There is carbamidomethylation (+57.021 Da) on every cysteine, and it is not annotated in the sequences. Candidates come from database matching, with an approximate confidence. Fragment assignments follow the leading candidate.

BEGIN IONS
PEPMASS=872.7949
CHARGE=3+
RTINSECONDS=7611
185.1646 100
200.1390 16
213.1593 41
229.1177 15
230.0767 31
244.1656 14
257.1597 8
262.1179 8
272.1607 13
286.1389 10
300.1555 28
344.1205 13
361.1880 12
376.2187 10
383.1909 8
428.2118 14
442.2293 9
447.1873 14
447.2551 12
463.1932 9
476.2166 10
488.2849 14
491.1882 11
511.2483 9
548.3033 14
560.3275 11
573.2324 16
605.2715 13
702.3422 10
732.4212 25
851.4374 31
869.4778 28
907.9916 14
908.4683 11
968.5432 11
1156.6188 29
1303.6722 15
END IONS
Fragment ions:
y3 +TQK 376.2187
y4 +A 447.2551
y5 +T 548.3033
y7 +AI 732.4212
y8 +H 869.4778
y9 +V 968.5432
y11 +ST 1156.6188
y12 +M(+15.99) 1303.6722
y16²⁺ 851.4374
y17²⁺ +I 907.9916
b2 +VI 213.1593
b4 +ND 442.2293
y2-H2O 257.1597
a2 185.1646
internal-VE 229.1177
internal-ND 230.0767
internal-NF 262.1179
internal-VEG 286.1389
internal-EGL 300.1555
internal-NDN 344.1205
internal-NFV 361.1880
internal-EGLM(+15.99) 447.1873
internal-DNFV 476.2166
internal-NDNF 491.1882
Possible identities: {"VINDNFVIVEGLM(+15.99)STVHAITATQK": 0.99}
Modified residues: oxidation on M13; Mass error: -0.0 ppm; Share of listed intensity explained: 76%; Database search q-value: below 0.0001; Source protein: Glyceraldehyde-3-phosphate dehydrogenase (gapdh, Q5XJ10); Measured neutral mass: 2615.363 Da; Order not fixed by the main ion series: V1-I2, N3-D4, N5-V7, V9-L12, S14-T15, A18-I19, T22-K24

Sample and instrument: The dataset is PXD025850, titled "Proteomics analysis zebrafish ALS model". Origin (species): Danio rerio. Proteomics of 6 day old zebrafish larvae comparing a stable C9orf72 knockdown line (C9-miR, synthetic miRNA) with wild-type siblings. The study asks how reduced C9orf72 function alters the larval proteome in an ALS/FTD model. Sample details: material: whole larvae; time: 6 days post fertilization. Enzyme: trypsin. Instrument | Q Exactive.